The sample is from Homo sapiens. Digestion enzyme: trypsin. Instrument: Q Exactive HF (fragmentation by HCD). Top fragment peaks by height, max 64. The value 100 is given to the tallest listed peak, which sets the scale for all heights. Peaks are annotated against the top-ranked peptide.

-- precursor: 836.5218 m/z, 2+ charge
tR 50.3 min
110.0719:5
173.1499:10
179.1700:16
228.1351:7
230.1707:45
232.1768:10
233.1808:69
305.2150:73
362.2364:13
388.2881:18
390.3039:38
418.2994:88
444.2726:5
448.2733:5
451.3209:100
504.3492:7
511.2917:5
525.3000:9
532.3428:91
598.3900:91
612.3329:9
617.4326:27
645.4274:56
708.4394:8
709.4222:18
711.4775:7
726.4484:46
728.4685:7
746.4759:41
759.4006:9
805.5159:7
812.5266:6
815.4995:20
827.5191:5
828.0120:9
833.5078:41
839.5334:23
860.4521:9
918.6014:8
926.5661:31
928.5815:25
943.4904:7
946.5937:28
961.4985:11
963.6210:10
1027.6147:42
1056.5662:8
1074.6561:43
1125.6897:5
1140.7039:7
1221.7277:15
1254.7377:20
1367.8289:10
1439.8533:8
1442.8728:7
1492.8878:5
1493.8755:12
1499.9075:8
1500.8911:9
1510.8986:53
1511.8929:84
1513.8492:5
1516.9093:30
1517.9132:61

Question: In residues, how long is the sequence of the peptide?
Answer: The peptide is 9 residues long.

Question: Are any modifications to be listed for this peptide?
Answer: Yes. Mods: a TMTpro tag on the N-terminus and a TMTpro tag on K9.

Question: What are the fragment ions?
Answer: 451.3209 -> y1+, 598.3900 -> y2+, 726.4484 -> y3+, 839.5334 -> y4+, 926.5661 -> y5+, 1027.6147 -> y6+, 1140.7039 -> y7+, 1254.7377 -> y8+, 418.2994 -> b1+, 532.3428 -> b2+, 645.4274 -> b3+, 746.4759 -> b4+, 833.5078 -> b5+, 946.5937 -> b6+, 1074.6561 -> b7+, 1221.7277 -> b8+, 708.4394 -> y3-H2O+, 709.4222 -> y3-NH3+, 728.4685 -> b4-H2O+, 815.4995 -> b5-H2O+, 928.5815 -> b6-H2O+, 390.3039 -> a1+, 504.3492 -> a2+, 617.4326 -> a3+, 805.5159 -> a5+, 918.6014 -> a6+, 827.5191 -> parent-H2O++, 828.0120 -> parent-NH3++, 228.1351 -> int. NI, 305.2150 -> cleaved tag

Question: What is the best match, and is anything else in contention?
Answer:
  [+304.2071]-LNITSLQFK[+304.2071] [0.99]

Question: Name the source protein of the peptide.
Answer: DNA-directed RNA polymerase I subunit RPA43 (POLR1F, Q3B726), residues 198 to 206.

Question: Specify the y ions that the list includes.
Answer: y1, y2, y3, y4, y5, y6, y7 and y8.

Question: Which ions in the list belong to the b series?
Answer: b1, b2, b3, b4, b5, b6, b7 and b8.

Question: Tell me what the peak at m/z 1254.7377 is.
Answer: The peak at m/z 1254.7377 is assigned to y8+, which represents the last 8 residues (NITSLQFK), charge 1+.